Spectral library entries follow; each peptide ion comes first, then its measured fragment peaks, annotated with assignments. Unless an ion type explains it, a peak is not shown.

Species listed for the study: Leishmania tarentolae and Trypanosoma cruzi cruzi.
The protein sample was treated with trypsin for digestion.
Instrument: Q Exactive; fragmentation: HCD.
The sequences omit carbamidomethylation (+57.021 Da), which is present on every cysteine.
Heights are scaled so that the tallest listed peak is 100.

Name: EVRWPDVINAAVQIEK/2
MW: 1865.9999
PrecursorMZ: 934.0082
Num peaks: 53
129.1023 88 y1-H2O
130.0863 45 y1-NH3
147.1127 88 y1
159.0918 14 W immonium
171.1127 14 int. AV
186.0876 12 int. NA
201.1234 10 a2
214.1550 19 int. QI-CO
228.1340 48 int. IN
242.1503 13 int. QI
257.1238 13 int. NAA
258.1447 89 y2-H2O
276.1551 96 y2
299.1715 20 int. INA
353.1833 11 int. QIE-H2O
356.1931 10 int. NAAV
370.2077 10 int. INAA
371.1927 18 int. QIE
385.2190 53 b3
389.2385 94 y3
499.2868 28 y4-H2O
500.2716 38 y4-NH3
517.2981 74 y4
555.2878 15 b9++
590.8083 31 b10++
616.3661 35 y5
626.3284 29 b11++
687.4075 20 y6
758.4422 11 y7
783.3794 66 b6
869.4890 10 y15++
869.9888 13 y15++ isotope
872.4822 16 y8
882.4505 34 b7
924.9946 15 prec-H2O++
925.5012 21 prec-NH3++
985.5689 13 y9
995.5350 44 b8
1084.6327 24 y10
1109.5690 20 b9
1152.6188 15 a10
1180.6171 24 b10
1223.6527 19 a11
1251.6501 70 b11
1296.7239 25 y12
1322.7262 43 a12
1350.7163 100 b12
1450.7848 14 a13
1478.7704 67 b13
1482.8065 13 y13
1563.8644 27 a14
1591.8647 37 b14
1720.8978 24 b15
How sure: confident, 99%

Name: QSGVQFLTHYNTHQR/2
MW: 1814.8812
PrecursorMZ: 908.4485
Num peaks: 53
175.1191 46 y1
188.1032 6 a2
198.0871 8 b2-H2O
199.0711 6 b2-NH3
216.0983 22 b2
228.1344 5 int. VQ
239.1147 4 int. TH
244.1294 7 int. SGV
248.1401 5 int. QF-CO
255.1091 7 b3-H2O
273.1195 21 b3
276.1337 7 int. QF
285.1577 9 int. GVQ
286.1523 4 y2-NH3
303.1776 24 y2
344.1930 17 a4
354.1773 18 b4-H2O
355.1606 44 b4-NH3
372.1876 36 b4
389.2172 9 int. QFL
440.2389 25 y3
482.2358 16 b5-H2O
483.2195 40 b5-NH3
500.2461 7 b5
541.2845 18 y4
629.3026 7 b6-H2O
630.2861 31 b6-NH3
647.3164 5 b6
655.3268 37 y5
742.3873 6 b7-H2O
743.3697 6 b7-NH3
801.3713 4 y6-NH3
818.3893 57 y6
843.4339 5 b8-H2O
844.4222 7 y14++
899.4398 10 prec-H2O++
899.9335 16 prec-NH3++
938.4244 7 y7-NH3
955.4501 74 y7
981.4778 5 b9-NH3
998.5090 7 b9
1039.4670 8 y8-NH3
1056.4966 100 y8
1144.5394 4 b10-NH3
1161.5736 4 b10
1169.5828 61 y9
1258.5934 5 b11-NH3
1298.6373 5 y10-H2O
1299.6199 5 y10-NH3
1316.6533 60 y10
1427.6943 5 y11-NH3
1444.7083 34 y11
1600.7944 7 y13
How sure: confident, 99%

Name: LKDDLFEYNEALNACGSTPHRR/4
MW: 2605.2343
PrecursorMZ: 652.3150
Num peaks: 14
242.1871 34 b2
339.2049 42 b3-H2O
472.2396 51 b4
521.2537 87 y9++
578.2747 64 y10++
585.3239 65 b5
634.8207 71 y11++
670.3365 100 y12++
732.3940 52 b6
734.8616 31 y13++
735.3680 32 y13++ isotope
791.8801 56 y14++
861.4354 71 b7
1024.4963 70 b8
How sure: confident, 99%

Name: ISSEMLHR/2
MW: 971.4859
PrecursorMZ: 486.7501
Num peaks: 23
86.0970 100 L/I immonium
102.0553 2 E immonium
110.0716 3 H immonium
112.0874 1 R-NH3 immonium
147.0763 1 int. SS-CO
173.1287 16 a2
175.0719 2 int. SS
175.1193 12 y1
183.1128 3 b2-H2O
189.0872 2 int. SE-CO
201.1237 9 b2
217.0821 2 int. SE
270.1449 3 b3-H2O
286.1021 1 int. SSE-H2O
295.1500 2 y2-NH3
304.1137 1 int. SSE
312.1780 5 y2
425.2617 5 y3
556.3036 8 y4
685.3494 4 y5
772.3785 14 y6
841.3989 2 y7-H2O
859.4101 17 y7
How sure: confident, 99%